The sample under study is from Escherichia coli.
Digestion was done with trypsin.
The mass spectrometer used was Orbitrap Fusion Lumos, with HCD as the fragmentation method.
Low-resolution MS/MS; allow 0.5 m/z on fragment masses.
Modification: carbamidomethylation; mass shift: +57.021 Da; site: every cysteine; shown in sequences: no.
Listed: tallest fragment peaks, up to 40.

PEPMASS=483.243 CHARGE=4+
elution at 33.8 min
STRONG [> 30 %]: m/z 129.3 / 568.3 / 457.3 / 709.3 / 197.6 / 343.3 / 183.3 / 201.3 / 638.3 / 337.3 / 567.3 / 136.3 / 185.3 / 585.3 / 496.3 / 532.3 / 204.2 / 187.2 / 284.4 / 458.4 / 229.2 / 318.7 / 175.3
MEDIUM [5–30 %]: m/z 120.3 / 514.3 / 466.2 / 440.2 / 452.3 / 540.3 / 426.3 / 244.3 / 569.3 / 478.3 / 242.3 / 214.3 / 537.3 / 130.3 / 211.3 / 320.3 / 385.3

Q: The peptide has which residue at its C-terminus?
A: Glycine [G].

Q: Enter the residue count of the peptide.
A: It contains 17 residues.

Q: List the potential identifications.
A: GREPQLDAM[+15.9949]LEHYGIKG
Probability: 99%
Competing matches: none

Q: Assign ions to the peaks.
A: 136.3 -> immonium Y | 204.2 -> y2 | 214.3 -> b2 | 343.3 -> b3 | 440.2 -> b4 | 532.3 -> y9²⁺ | 537.3 -> y5 | 540.3 -> a5 | 568.3 -> b5 or y10²⁺

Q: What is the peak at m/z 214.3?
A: m/z 214.3 = b2; the first 2 residues (GR), charge 1+.

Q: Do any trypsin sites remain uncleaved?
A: Yes, 2: after R2 and K16.

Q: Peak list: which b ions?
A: b2, b3 and b4.

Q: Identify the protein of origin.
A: Oligopeptidase A (prlC, P27298), residues 664 to 680.